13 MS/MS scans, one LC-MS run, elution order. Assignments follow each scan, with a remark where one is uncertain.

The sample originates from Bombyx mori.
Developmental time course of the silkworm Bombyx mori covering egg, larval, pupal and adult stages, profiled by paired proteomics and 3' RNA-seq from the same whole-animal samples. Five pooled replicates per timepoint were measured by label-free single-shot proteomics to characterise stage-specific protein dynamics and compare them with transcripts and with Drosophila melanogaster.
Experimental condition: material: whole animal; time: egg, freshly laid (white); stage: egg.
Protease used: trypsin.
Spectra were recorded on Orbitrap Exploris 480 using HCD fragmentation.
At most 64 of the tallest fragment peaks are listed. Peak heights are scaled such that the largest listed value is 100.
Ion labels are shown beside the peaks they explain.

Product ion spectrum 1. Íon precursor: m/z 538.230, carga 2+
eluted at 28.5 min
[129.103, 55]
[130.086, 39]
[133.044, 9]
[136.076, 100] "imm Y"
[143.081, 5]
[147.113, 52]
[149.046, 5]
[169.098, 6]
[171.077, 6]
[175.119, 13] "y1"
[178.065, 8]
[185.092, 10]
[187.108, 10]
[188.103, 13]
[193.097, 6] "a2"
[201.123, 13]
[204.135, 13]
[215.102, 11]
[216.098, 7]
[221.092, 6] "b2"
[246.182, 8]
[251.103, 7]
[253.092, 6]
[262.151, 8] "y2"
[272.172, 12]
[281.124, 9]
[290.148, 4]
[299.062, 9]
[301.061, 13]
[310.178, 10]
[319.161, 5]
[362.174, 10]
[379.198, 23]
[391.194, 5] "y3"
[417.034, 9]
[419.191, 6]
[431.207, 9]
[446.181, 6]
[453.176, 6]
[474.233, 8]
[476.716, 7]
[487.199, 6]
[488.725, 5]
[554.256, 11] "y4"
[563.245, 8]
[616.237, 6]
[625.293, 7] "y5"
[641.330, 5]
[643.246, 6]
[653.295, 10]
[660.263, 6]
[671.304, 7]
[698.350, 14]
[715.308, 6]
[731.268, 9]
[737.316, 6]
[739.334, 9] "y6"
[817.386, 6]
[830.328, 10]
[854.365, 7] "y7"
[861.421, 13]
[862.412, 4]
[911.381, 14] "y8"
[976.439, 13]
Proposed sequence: YGDNAYESR picked at isotope +1 (0.99)
Protein: Metalloendopeptidase (A0A8R2QTP8)
Location: 1206-1214
Organism: Bombyx mori

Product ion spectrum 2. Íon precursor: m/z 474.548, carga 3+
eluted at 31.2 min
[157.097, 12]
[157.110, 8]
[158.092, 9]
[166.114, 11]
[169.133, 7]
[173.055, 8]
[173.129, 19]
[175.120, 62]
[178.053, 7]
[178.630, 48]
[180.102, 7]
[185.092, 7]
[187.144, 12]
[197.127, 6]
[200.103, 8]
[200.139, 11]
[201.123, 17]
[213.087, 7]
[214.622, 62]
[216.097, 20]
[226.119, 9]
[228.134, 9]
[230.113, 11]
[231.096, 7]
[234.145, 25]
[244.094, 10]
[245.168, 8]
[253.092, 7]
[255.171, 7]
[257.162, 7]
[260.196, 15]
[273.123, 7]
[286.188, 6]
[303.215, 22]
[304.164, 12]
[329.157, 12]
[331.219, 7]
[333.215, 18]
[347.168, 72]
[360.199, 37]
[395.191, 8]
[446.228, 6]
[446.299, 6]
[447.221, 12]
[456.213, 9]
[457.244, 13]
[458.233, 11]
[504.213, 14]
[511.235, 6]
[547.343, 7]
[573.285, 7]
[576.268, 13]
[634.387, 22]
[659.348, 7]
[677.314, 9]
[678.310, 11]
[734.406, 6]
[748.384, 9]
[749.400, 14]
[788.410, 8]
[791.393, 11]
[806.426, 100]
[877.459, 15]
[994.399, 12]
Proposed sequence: not identified

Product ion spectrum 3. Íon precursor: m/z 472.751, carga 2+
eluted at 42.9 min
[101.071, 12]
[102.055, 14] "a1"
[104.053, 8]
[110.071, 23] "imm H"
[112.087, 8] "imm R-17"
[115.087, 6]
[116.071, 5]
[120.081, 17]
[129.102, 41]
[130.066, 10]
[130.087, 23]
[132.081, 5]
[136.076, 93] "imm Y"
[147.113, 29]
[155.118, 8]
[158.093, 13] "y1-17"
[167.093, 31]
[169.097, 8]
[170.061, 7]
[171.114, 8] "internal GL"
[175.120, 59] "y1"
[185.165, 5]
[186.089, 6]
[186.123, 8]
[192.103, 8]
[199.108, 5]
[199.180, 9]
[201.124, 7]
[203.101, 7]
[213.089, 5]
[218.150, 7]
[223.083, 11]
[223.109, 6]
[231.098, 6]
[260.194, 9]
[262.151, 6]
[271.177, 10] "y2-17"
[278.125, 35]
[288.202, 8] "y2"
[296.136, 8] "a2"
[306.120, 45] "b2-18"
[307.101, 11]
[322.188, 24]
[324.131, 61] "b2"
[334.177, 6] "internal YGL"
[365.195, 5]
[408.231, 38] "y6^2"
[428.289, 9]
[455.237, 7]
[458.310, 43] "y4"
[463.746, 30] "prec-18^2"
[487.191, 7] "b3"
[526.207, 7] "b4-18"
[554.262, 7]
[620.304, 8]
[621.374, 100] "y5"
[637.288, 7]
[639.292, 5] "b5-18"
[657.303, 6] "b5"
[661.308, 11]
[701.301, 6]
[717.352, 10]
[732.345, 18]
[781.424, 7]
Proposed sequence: EH[+57.0215]YGLIR (0.75); or something unlisted (0.25)

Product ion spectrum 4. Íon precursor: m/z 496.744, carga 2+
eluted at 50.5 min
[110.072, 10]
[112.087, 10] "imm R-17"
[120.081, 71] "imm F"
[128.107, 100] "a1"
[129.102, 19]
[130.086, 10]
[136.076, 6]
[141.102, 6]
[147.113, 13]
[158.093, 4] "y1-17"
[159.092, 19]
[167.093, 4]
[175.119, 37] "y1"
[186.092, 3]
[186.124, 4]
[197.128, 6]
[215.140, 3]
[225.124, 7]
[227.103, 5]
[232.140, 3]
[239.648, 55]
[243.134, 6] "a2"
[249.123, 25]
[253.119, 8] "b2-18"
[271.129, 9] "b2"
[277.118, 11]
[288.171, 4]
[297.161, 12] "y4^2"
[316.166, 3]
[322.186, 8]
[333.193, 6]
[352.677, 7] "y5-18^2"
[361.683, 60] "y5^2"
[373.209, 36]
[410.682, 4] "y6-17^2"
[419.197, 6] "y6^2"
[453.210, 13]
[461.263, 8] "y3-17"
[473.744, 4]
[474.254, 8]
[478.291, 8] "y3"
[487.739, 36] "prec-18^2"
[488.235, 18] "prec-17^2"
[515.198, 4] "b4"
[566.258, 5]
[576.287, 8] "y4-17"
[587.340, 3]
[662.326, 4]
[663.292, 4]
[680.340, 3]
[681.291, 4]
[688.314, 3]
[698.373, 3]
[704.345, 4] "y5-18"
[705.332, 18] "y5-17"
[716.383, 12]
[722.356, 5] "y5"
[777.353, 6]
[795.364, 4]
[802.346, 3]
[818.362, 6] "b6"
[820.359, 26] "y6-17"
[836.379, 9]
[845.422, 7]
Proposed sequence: [+42.0106]-IDEDFRR (0.85); or something unlisted (0.15)

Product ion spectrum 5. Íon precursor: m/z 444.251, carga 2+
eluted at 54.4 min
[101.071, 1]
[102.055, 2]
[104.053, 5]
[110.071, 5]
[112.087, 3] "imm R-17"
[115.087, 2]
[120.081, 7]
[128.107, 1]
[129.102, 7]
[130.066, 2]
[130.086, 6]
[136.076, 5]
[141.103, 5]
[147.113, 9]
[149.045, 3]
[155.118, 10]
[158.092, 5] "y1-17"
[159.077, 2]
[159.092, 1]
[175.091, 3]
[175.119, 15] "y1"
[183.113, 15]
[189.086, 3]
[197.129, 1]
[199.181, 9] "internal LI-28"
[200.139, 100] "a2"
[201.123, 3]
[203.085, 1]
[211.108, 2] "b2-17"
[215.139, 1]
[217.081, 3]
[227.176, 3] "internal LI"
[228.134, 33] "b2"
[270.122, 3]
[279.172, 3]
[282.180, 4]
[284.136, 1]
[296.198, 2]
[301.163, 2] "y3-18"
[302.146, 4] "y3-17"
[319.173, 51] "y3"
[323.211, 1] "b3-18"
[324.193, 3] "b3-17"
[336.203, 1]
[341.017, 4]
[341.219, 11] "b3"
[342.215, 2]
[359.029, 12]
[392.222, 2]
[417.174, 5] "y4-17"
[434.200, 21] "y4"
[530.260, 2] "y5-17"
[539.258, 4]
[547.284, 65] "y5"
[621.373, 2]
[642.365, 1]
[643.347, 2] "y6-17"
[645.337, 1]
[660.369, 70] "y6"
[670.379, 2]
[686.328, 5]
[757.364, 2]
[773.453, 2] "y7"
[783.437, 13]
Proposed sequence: NLIIDGSR (0.99)
Protein: Low molecular mass lipoprotein PBMHPC-21 (P09337)
Location: 71-78
Organism: Bombyx mori

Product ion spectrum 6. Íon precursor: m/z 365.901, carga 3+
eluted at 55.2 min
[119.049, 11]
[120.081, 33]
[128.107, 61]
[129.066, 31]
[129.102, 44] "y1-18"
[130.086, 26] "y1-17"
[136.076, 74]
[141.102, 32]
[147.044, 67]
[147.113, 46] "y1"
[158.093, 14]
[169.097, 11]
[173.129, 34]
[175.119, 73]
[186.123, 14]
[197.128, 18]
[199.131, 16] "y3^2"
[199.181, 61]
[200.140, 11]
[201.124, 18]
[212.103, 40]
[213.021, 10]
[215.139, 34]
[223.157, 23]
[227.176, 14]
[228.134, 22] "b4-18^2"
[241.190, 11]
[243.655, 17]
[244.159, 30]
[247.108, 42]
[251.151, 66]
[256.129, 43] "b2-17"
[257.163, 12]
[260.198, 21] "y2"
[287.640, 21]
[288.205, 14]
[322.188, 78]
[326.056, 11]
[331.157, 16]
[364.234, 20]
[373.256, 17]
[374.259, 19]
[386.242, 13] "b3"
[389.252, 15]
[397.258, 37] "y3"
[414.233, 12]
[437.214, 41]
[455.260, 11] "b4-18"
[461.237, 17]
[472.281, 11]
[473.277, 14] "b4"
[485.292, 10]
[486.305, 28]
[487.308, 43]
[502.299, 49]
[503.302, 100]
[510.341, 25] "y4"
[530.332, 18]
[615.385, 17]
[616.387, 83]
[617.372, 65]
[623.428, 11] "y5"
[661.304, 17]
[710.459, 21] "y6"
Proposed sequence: SK[+57.0215]ISLLHLK (0.65); or [+57.0215]-SKISLLHLK (0.10); or something unlisted (0.25)
These differ only in where the modification sits.

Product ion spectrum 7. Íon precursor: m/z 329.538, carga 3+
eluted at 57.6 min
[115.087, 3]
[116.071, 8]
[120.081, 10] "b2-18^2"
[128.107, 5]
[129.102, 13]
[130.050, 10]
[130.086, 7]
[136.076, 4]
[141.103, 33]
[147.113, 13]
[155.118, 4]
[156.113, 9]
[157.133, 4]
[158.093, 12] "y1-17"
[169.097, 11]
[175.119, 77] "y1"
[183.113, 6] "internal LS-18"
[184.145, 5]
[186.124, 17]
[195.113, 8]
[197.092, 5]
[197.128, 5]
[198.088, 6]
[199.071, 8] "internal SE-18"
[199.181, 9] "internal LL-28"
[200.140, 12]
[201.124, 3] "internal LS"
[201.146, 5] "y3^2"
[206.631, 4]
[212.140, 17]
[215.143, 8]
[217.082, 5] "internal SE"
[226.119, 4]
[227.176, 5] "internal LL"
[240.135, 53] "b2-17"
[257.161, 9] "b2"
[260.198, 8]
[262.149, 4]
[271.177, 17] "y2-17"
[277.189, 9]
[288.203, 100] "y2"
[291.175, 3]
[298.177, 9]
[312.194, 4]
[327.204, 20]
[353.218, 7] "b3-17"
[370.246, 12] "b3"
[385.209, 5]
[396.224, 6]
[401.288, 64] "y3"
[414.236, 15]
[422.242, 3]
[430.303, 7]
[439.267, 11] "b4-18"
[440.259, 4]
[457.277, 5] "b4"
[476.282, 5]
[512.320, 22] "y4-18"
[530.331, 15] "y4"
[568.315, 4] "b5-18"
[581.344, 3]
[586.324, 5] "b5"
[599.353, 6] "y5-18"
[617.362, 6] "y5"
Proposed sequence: [+57.0215]-AKLSELLR (0.45); or AK[+57.0215]LSELLR (0.25); or something unlisted (0.30)
These differ only in where the modification sits.

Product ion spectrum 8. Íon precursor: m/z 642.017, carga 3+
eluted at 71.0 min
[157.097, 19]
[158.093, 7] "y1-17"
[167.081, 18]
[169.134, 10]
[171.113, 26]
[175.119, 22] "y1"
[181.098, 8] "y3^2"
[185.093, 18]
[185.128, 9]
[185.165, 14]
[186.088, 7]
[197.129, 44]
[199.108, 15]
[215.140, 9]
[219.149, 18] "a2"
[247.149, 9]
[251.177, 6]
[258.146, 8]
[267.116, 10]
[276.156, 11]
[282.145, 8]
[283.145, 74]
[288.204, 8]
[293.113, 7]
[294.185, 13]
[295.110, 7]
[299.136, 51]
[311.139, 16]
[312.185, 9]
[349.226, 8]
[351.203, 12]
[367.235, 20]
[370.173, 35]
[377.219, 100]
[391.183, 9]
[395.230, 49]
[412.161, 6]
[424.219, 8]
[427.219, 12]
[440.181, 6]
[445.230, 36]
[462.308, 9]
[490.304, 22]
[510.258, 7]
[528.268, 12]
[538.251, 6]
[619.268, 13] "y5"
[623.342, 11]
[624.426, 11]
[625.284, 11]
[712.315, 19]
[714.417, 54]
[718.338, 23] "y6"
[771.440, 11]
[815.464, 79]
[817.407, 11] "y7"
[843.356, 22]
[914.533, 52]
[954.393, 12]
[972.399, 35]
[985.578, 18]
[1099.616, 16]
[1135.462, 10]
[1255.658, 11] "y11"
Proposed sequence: VFVGHKPVEIVVEEADR picked at isotope +1 (0.80); or something unlisted (0.20)

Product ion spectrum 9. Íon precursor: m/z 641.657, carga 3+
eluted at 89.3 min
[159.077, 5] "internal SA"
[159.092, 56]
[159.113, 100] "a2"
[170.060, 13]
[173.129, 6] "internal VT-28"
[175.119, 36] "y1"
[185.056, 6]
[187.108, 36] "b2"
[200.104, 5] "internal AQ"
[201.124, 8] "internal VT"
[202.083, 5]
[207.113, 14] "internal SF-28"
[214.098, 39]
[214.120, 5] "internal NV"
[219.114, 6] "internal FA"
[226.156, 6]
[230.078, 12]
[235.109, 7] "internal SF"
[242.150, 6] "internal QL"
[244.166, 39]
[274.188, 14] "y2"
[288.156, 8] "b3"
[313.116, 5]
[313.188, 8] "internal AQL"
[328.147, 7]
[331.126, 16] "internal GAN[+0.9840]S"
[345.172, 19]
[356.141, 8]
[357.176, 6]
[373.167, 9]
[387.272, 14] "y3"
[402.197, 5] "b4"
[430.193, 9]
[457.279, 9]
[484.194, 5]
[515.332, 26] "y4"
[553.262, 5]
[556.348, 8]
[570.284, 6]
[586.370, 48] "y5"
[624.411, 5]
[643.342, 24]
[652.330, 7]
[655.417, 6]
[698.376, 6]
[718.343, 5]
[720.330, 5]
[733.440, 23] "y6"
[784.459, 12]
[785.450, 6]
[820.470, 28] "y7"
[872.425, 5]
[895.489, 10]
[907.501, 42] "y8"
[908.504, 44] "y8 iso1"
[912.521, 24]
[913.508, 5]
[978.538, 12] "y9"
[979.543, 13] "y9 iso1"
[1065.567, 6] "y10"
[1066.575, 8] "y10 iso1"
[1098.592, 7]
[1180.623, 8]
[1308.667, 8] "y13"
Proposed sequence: SVTNNVGAN[+0.9840]SASSFAQLVR (0.60); or SVTNN[+0.9840]VGANSASSFAQLVR (0.25); or SVTN[+0.9840]NVGANSASSFAQLVR (0.05)
These differ only in where the modification sits.

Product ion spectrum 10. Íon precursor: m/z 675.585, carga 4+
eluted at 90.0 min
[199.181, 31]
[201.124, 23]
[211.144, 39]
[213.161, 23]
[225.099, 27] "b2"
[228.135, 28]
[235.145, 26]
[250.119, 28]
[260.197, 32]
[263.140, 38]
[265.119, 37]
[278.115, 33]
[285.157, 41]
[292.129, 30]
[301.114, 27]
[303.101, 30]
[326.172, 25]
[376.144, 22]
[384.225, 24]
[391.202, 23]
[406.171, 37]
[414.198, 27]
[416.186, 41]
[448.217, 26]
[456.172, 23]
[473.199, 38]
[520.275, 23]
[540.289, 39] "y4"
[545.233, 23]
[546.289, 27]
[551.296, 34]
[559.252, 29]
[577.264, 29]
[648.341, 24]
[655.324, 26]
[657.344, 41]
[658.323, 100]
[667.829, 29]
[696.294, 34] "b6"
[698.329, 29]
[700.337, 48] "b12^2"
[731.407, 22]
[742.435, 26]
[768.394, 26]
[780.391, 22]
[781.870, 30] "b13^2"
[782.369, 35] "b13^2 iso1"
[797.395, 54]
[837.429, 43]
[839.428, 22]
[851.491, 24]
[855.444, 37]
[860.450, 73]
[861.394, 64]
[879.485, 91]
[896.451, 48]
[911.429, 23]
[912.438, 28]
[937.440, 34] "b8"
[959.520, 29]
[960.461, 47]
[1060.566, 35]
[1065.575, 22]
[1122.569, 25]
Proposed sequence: HSQDDIIQHPLDYVEQQIHQQK (0.55); or something unlisted (0.45)

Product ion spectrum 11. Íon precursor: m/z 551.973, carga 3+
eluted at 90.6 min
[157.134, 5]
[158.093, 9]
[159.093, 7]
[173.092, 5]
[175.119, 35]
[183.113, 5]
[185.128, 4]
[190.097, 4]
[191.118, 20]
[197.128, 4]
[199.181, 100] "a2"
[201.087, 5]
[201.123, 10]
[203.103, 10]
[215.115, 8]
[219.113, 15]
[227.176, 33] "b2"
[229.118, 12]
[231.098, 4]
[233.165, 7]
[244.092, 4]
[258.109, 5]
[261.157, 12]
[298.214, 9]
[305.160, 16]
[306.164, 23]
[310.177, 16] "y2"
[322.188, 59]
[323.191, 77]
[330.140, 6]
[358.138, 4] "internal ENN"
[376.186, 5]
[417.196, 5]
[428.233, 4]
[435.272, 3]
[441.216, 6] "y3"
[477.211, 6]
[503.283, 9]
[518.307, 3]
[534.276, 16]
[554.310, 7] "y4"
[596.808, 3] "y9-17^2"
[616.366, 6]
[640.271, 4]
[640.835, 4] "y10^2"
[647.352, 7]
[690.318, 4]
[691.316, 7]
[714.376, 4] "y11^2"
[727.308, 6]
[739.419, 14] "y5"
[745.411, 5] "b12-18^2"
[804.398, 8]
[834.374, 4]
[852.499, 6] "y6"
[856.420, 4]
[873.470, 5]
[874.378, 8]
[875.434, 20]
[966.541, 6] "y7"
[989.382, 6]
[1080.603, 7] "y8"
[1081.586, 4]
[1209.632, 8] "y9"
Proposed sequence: LIFAENNIK[+57.0215]LMYK (0.75); or something unlisted (0.25)

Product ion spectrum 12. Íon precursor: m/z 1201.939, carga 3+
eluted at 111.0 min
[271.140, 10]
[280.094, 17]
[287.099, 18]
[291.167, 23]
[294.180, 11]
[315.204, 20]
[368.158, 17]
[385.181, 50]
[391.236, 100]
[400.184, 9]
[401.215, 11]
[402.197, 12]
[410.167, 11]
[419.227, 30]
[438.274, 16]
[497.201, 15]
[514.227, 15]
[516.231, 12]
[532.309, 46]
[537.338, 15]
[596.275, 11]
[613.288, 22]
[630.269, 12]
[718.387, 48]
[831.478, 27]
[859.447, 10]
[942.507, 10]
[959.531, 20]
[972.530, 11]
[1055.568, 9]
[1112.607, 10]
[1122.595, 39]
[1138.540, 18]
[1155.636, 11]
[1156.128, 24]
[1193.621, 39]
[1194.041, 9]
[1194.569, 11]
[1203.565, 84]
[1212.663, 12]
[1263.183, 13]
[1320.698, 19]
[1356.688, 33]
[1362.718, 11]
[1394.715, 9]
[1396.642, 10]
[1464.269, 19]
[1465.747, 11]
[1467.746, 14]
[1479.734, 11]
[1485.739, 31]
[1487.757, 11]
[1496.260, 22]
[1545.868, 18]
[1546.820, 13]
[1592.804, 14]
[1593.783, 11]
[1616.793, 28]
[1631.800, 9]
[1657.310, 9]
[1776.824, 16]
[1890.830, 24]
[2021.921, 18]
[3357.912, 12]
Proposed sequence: no peptide assigned

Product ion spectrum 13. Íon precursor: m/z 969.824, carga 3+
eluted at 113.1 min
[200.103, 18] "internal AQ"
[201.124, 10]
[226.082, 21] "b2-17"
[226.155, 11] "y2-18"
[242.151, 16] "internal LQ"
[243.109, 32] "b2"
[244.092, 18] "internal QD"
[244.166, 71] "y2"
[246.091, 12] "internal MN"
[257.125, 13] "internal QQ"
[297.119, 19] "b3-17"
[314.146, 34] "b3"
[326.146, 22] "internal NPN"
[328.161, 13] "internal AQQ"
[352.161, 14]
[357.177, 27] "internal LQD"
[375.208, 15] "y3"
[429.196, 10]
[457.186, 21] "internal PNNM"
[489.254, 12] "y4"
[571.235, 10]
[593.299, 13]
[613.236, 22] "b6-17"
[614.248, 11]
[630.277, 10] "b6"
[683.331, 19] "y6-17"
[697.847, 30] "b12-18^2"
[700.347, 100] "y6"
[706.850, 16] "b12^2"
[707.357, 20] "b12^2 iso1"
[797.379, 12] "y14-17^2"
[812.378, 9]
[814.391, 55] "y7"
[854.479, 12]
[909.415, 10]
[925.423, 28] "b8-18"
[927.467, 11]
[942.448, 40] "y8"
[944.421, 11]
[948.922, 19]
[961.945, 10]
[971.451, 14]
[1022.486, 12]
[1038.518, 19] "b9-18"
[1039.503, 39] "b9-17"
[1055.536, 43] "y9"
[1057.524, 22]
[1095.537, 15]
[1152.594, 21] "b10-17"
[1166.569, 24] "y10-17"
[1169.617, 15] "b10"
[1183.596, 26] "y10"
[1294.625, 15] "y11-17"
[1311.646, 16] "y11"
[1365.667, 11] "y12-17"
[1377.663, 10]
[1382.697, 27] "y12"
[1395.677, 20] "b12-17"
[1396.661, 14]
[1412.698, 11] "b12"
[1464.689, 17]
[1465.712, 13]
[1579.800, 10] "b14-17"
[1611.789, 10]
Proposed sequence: QNAMNAQK[+57.0215]ILQDIAQQLQNPNNMPK (0.60); or something unlisted (0.40)